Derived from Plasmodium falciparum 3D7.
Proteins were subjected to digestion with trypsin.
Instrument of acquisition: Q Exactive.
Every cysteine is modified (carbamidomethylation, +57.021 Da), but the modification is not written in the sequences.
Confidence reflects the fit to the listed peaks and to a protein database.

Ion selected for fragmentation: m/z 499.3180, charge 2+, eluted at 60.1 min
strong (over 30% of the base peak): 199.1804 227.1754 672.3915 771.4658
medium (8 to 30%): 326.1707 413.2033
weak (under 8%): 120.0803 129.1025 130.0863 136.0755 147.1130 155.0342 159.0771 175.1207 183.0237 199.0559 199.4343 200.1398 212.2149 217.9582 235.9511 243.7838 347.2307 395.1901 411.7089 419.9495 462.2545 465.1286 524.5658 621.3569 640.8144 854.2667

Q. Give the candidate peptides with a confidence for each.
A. LIVPLDSIK
Estimated probability: 0.99

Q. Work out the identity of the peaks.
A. 147.11 = y1, 347.23 = y3, 462.25 = y4, 672.39 = y6, 771.47 = y7, 227.18 = b2, 129.10 = y1-H2O, 130.09 = y1-NH3, 199.18 = a2, 326.17 = internal PLD, 413.20 = internal PLDS